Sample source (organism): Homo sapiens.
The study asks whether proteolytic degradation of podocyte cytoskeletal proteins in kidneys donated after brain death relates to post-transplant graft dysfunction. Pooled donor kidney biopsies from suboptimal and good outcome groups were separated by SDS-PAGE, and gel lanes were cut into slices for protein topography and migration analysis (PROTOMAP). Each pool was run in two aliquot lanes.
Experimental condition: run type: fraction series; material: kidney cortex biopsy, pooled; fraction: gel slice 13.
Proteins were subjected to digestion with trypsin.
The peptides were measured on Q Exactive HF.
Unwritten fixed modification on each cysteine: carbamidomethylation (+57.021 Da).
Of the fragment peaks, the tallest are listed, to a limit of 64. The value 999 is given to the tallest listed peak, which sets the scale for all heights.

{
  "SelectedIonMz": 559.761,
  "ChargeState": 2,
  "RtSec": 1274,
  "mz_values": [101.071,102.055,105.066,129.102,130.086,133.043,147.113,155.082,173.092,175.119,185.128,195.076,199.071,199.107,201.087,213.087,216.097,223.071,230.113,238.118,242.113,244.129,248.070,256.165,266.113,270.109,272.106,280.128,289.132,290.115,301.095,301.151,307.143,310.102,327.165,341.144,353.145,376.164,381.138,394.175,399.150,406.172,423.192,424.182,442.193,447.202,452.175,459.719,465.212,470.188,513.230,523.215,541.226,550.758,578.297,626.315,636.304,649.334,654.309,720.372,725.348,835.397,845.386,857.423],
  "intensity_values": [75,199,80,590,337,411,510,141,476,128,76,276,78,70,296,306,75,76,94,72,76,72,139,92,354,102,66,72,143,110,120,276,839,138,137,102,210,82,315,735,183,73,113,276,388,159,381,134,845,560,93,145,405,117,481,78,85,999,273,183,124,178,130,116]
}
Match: QESPSVPSCK (0.60); GLHCSAVSCK (0.15)
Different peptides fit this precursor.
Measured neutral mass: 1117.507 Da
Ions assigned for the leading candidate: 147.113: y1, 307.143: y2, 394.175: y3, 442.193: b4, 725.348: b7, 129.102: y1-H2O, 130.086: y1-NH3, 289.132: y2-H2O, 290.115: y2-NH3, 376.164: y3-H2O, 424.182: b4-H2O, 101.071: a1, 230.113: a2, 550.758: p-H2O++, 102.055: imm E, 133.043: imm C(cam)